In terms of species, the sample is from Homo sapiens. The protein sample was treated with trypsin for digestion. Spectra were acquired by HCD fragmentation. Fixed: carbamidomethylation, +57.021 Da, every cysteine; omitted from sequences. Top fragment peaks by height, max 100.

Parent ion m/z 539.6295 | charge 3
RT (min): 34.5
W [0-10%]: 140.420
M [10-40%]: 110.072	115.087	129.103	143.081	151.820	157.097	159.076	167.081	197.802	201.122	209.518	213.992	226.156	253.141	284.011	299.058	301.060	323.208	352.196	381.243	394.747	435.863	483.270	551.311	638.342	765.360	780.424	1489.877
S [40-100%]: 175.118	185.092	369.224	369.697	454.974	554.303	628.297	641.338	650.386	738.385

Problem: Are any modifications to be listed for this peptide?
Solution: No.

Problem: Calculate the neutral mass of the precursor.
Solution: In daltons, 1615.867, from (m/z − 1.00728) × 3.

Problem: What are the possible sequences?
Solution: AASPPKVEVPSANPPR (99%)

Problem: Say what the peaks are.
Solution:
y1: 175.118
y3: 369.224
y4: 483.270
y5: 554.303
y6: 641.338
y7: 738.385
y7^2+: 369.697
b2: 143.081
b8: 780.424
y3-17: 352.196
a2: 115.087
internal-SP-28: 157.097
internal-AS: 159.076
internal-SP-18: 167.081
internal-SP: 185.092
internal-PK: 226.156
internal-PPK: 323.208
internal-PPKVEV: 650.386